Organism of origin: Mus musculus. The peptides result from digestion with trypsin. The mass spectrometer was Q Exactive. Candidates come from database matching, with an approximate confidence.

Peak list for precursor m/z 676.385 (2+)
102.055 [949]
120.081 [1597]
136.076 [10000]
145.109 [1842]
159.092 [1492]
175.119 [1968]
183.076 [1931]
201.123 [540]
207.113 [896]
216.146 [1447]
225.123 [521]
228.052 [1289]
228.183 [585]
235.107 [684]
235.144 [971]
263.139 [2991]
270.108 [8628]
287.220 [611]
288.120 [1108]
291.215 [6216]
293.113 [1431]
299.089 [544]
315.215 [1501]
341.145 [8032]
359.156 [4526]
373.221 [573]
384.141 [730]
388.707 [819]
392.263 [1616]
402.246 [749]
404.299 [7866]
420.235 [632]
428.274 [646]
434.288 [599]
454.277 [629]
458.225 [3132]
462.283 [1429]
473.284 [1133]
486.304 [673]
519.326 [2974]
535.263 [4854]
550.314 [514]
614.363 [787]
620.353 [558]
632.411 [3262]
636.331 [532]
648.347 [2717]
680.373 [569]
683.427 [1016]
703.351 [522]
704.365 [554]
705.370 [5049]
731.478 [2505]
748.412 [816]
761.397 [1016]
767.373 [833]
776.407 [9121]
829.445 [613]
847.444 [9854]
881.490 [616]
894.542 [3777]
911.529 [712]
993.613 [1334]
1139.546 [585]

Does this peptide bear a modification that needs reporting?
Yes, the peptide is modified: acetylation on the N-terminus and an iTRAQ 4-plex tag on K11.

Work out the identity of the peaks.
291.22 [y1] | 404.30 [y2] | 519.33 [y3] | 632.41 [y4] | 731.48 [y5] | 894.54 [y6] | 993.61 [y7] | 288.12 [b3] | 359.16 [b4] | 458.23 [b5] | 183.08 [b2-H2O] | 270.11 [b3-H2O] | 341.15 [b4-H2O] | 102.06 [a1] | 235.14 [int VY-CO] | 263.14 [int VY] | 136.08 [imm. Y] | 145.11 [tag ion]

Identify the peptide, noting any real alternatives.
- (ac)-SASAVYVLDLK(itraq4): 0.99

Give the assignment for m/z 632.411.
m/z 632.411 is assigned as y4, that is, the last 4 residues (LDLK), charge 1+.

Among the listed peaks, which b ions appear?
b3, b4 and b5.

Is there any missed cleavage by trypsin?
None were missed.